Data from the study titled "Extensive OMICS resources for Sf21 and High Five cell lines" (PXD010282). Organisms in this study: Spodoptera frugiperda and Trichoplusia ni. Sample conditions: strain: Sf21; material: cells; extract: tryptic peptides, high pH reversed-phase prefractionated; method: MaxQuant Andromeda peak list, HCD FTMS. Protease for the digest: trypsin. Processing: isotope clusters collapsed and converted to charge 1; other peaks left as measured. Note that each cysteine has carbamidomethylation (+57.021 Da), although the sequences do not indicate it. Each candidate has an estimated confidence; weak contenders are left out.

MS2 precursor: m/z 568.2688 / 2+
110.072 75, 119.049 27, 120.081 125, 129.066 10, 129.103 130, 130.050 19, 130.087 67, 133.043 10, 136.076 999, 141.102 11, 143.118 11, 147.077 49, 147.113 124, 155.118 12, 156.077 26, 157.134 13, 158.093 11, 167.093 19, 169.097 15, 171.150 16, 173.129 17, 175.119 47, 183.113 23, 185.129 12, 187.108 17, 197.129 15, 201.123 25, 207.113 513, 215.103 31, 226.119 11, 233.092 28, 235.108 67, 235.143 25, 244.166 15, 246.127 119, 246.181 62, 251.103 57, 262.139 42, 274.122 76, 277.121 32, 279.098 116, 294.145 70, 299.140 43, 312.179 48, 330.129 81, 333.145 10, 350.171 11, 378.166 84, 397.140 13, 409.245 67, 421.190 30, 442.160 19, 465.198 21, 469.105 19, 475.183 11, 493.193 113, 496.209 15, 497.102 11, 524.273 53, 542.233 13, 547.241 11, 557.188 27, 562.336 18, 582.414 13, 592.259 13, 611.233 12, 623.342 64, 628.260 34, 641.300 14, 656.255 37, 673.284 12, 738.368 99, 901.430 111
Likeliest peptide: AYYDVDYVK (0.99)
Formula: C54H74N10O17
Explained intensity: 67%
Bond coverage: 7 of 8
Cleavage: one end was not made by the enzyme
Order taken from the database: A1-Y2
Assigned peaks: y1+ 147.113; y2+ 246.181; y3+ 409.245; y4+ 524.273; y5+ 623.342; y6+ 738.368; y7+ 901.430; b2+ 235.108; y1-H2O+ 129.103; y1-NH3+ 130.087; a2+ 207.113; DV-CO internal 187.108; DV internal 215.103; YD-CO internal 251.103; YD internal 279.098; DVD internal 330.129; YDV internal 378.166; YYD internal 442.160; YDVD internal 493.193; imm. Y 136.076